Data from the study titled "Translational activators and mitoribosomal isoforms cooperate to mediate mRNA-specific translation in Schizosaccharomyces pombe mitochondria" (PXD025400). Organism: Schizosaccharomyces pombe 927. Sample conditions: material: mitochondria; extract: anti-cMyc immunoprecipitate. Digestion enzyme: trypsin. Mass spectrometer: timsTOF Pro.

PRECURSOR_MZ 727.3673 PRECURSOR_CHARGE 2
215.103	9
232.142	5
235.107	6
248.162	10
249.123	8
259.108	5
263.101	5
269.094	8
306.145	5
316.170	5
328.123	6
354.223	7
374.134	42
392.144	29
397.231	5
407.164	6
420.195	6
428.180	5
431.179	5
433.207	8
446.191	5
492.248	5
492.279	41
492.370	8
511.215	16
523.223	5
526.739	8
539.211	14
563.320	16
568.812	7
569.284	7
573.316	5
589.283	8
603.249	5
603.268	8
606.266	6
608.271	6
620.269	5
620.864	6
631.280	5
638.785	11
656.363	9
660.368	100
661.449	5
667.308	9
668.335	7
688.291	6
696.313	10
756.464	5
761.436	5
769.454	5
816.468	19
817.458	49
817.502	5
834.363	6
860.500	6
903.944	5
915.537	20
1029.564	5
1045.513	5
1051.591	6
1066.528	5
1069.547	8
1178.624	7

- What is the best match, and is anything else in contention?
  EFDFVGVPAPFTK
Posterior probability: 99%

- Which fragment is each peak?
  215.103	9 n/a
232.142	5 n/a
235.107	6 FD-CO internal
248.162	10 y2
249.123	8 a2
259.108	5 b2-H2O
263.101	5 FD internal
269.094	8 n/a
306.145	5 n/a
316.170	5 n/a
328.123	6 n/a
354.223	7 n/a
374.134	42 b3-H2O
392.144	29 b3
397.231	5 n/a
407.164	6 n/a
420.195	6 n/a
428.180	5 n/a
431.179	5 n/a
433.207	8 n/a
446.191	5 n/a
492.248	5 n/a
492.279	41 y4
492.370	8 n/a
511.215	16 a4
523.223	5 n/a
526.739	8 n/a
539.211	14 b4
563.320	16 y5
568.812	7 n/a
569.284	7 n/a
573.316	5 n/a
589.283	8 n/a
603.249	5 n/a
603.268	8 n/a
606.266	6 n/a
608.271	6 n/a
620.269	5 b5-H2O
620.864	6 n/a
631.280	5 n/a
638.785	11 n/a
656.363	9 n/a
660.368	100 y6
661.449	5 n/a
667.308	9 n/a
668.335	7 n/a
688.291	6 n/a
696.313	10 n/a
756.464	5 n/a
761.436	5 n/a
769.454	5 n/a
816.468	19 y8
817.458	49 n/a
817.502	5 n/a
834.363	6 n/a
860.500	6 n/a
903.944	5 n/a
915.537	20 y9
1029.564	5 n/a
1045.513	5 n/a
1051.591	6 n/a
1066.528	5 n/a
1069.547	8 n/a
1178.624	7 n/a

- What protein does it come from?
  Uncharacterized protein C458.02c (SPAC458.02c, Q9P3W6), residues 380 to 392.

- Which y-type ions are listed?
  y2, y4, y5, y6, y8 and y9.

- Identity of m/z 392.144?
  m/z: 392.144 | Ion: b3 | Description: the first 3 residues (EFD), charge 1+